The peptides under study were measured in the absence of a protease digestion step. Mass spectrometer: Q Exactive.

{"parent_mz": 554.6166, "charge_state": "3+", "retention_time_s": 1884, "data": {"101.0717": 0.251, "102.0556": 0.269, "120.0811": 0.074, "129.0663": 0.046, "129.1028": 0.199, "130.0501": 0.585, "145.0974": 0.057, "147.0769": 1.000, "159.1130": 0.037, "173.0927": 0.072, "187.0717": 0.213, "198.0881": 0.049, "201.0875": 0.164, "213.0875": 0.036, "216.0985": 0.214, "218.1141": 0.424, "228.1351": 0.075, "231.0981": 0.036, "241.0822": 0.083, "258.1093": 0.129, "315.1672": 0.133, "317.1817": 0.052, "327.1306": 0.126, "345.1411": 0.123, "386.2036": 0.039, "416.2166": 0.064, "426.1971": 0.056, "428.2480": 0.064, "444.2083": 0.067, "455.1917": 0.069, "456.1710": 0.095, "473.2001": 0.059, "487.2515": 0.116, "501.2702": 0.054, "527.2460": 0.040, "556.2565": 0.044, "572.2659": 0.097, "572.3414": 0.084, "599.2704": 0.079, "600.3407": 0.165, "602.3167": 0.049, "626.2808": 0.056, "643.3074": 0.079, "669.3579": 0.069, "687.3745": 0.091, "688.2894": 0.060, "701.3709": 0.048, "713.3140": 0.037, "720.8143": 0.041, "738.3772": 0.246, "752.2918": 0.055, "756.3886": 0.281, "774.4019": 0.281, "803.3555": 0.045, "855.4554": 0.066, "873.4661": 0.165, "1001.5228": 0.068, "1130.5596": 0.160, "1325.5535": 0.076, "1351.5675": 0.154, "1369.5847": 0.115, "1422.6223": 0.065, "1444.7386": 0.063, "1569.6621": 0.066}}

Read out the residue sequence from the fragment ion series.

The 3+ precursor ion, m/z 554.6166, has neutral mass 1660.828 Da.

The y series goes from the C-terminus, and its starting value is water plus a proton (19.018):
y1 147.0769: +128.0591 = Q
y2 218.1141: +71.0372 = A
y3 317.1817: +99.0676 = V
Subtract the last y ion from the whole peptide (MH+): 1344.65 = a gap of unknown composition

b ions in order from the N-terminus, measured from a proton (1.007):
b2 173.0927: +172.0854 = a gap that could be A + T
b4 416.2166: +243.1239 = a gap that could be D + K, or R + S
b5 487.2515: +71.0349 = A
b6 600.3407: +113.0892 = L/I
b7 687.3745: +87.0338 = S
b8 774.4019: +87.0274 = S
b9 873.4661: +99.0642 = V
b10 1001.5228: +128.0567 = Q
b11 1130.5596: +129.0368 = E

Given the precursor mass, the b ion at 1130.5596 and the y ion at 317.1817 break bonds that are 215.10 apart: a gap that could be N + T, or Q + S

Sequence with mass gaps: <172.0854><243.1239>ALSSVQE<215.10>VAQ. Read L as L or I.

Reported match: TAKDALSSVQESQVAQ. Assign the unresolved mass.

172.0854: TA, 172.085 by calculation
243.1239: KD, 243.122 by calculation
215.10: SQ, 215.091 by calculation
Calculated mass 1660.827 Da; observed 1660.828 Da.

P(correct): 99%
Marked peaks:
mz,ion
147.0769,y1
218.1141,y2
317.1817,y3
173.0927,b2
416.2166,b4
487.2515,b5
600.3407,b6
687.3745,b7
774.4019,b8
873.4661,b9
1001.5228,b10
501.2702,b10++
1130.5596,b11
1444.7386,b14
129.0663,y1-H2O
130.0501,y1-NH3
201.0875,y2-NH3
643.3074,y6-H2O
669.3579,b7-H2O
756.3886,b8-H2O
855.4554,b9-H2O
145.0974,a2
572.3414,a6
187.0717,internal DA
198.0881,internal SQ-H2O
216.0985,internal SQ
228.1351,internal VQ
258.1093,internal QE
315.1672,internal AKD
327.1306,internal QES-H2O
345.1411,internal QES
386.2036,internal AKDA
444.2083,internal SVQE
473.2001,internal QESQ
101.0717,immonium Q
102.0556,immonium E